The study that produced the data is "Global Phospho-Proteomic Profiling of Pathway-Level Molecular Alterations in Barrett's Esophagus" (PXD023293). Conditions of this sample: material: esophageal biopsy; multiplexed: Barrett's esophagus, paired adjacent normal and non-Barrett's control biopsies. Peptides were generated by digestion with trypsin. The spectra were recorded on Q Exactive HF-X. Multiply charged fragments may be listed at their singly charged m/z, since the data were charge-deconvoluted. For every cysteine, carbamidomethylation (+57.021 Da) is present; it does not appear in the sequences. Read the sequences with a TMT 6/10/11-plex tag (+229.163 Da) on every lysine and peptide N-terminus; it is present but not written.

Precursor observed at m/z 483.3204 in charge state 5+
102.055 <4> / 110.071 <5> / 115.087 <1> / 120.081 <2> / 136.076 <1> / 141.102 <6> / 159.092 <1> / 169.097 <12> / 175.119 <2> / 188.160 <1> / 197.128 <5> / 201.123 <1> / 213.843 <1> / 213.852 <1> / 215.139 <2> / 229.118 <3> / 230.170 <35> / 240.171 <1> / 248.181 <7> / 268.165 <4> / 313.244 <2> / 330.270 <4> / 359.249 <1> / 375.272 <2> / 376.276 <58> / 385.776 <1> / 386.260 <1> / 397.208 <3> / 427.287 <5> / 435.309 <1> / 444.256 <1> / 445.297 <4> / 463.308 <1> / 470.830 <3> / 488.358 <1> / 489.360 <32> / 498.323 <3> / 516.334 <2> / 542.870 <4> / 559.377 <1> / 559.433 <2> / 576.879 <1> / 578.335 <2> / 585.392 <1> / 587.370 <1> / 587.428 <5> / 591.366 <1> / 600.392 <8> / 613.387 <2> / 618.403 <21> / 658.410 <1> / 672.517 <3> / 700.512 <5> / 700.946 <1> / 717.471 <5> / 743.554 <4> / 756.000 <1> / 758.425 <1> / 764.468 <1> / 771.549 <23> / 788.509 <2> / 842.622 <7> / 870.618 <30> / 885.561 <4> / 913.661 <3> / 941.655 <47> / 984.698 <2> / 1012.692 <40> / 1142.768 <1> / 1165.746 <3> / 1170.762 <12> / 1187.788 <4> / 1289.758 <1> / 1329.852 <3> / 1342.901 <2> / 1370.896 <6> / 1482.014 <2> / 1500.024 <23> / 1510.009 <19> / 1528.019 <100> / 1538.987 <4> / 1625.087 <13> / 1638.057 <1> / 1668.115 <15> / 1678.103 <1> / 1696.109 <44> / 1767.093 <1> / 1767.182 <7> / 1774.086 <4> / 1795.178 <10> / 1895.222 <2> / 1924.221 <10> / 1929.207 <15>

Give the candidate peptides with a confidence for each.
KIAVAAASKPAVEIK
Certainty: very strong, 99%

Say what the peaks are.
376.276 -> y1; 489.360 -> y2; 618.403 -> y3; 717.471 -> y4; 788.509 -> y5; 885.561 -> y6; 1329.852 -> y8; 700.946 -> y9 2+; 587.428 -> b1; 700.512 -> b2; 771.549 -> b3; 870.618 -> b4; 941.655 -> b5; 1012.692 -> b6; 1170.762 -> b8; 1528.019 -> b9; 1696.109 -> b11; 1795.178 -> b12; 1924.221 -> b13; 359.249 -> y1-NH3; 600.392 -> y3-H2O; 576.879 -> b8-H2O 2+; 1510.009 -> b9-H2O; 756.000 -> b9-NH3 2+; 1678.103 -> b11-H2O; 559.433 -> a1; 672.517 -> a2; 743.554 -> a3; 842.622 -> a4; 913.661 -> a5; 984.698 -> a6; 1142.768 -> a8; 1500.024 -> a9; 1668.115 -> a11; 1767.182 -> a12; 141.102 -> internal PA-CO; 169.097 -> internal PA; 201.123 -> internal VE-CO; 229.118 -> internal VE; 268.165 -> internal PAV; 397.208 -> internal PAVE; 427.287 -> internal SK-H2O; 445.297 -> internal SK; 498.323 -> internal ASK-H2O; 516.334 -> internal ASK; 587.370 -> internal AASK; 613.387 -> internal ASKP; 102.055 -> E immonium; 230.170 -> intact tag